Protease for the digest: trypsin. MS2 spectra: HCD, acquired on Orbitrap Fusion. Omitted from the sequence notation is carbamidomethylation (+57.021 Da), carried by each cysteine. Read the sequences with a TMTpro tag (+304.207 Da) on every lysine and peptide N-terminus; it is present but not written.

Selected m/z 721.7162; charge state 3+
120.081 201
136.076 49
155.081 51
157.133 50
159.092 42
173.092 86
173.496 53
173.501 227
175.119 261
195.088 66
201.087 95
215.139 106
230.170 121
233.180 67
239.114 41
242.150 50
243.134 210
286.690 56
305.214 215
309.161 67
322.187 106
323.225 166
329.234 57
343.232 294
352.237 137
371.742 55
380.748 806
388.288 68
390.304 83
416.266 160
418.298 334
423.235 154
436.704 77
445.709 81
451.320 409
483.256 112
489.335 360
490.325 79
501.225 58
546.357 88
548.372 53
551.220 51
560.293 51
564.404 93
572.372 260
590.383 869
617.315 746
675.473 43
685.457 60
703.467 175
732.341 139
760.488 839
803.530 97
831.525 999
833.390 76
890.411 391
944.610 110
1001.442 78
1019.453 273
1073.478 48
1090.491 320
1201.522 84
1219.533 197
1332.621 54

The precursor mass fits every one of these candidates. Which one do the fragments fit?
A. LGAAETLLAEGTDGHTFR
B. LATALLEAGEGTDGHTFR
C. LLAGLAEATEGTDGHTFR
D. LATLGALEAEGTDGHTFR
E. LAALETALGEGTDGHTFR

LATLGALEAEGTDGHTFR, labeled D.

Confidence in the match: 0.99
Fragment ions:
mz,ion
175.119,y1 +R
322.187,y2 +F
423.235,y3 +T
560.293,y4 +H
617.315,y5 +G
309.161,y5^2
732.341,y6 +D
833.390,y7 +T
890.411,y8 +G
445.709,y8^2
1019.453,y9 +E
1090.491,y10 +A
1219.533,y11 +E
1332.621,y12 +L
418.298,b1 +L
489.335,b2 +A
590.383,b3 +T
703.467,b4 +L
760.488,b5 +G
831.525,b6 +A
944.610,b7 +L
436.704,y8-H2O^2
1001.442,y9-H2O
501.225,y9-H2O^2
1201.522,y11-H2O
572.372,b3-H2O
685.457,b4-H2O
390.304,a1
675.473,a4
803.530,a6
155.081,int(AT-H2O)
173.092,int(AT)
195.088,int(GH)
201.087,int(EA)
215.139,int(TL)
239.114,int(HT)
242.150,int(LGA)
243.134,int(LE)
120.081,immonium F
305.214,tag ion